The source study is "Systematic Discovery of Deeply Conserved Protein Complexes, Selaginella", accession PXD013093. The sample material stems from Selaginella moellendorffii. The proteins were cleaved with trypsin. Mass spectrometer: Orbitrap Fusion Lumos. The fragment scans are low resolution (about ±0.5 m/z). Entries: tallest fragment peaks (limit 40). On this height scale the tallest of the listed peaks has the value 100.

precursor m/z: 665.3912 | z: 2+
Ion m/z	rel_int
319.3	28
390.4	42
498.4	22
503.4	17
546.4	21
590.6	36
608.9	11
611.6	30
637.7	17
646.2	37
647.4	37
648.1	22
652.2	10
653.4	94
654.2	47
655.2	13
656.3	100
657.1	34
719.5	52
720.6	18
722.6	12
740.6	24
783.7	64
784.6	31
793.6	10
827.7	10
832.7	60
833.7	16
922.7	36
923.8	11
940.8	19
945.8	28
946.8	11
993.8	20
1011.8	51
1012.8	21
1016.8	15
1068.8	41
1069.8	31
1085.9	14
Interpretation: VTLALLESIAGSR
Confidence: very strong
Close rivals: none in contention
Molecular formula: C58H104N16O19
Share of listed intensity explained: 58%
Cleavages seen: 9 of 12
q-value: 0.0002
Assignments: 319.3 y3+; 390.4 y4+; 503.4 y5+; 590.6 y6+; 719.5 y7+; 832.7 y8+; 945.8 y9+; 1016.8 y10+; 498.4 b5+; 611.6 b6+; 740.6 b7+; 827.7 b8+; 940.8 b9+; 1011.8 b10+; 1068.8 b11+; 722.6 b7-H2O+; 993.8 b10-H2O+; 656.3 parent-H2O++; 720.6 y7+ M+1; 833.7 y8+ M+1; 946.8 y9+ M+1; 1012.8 b10+ M+1; 1069.8 b11+ M+1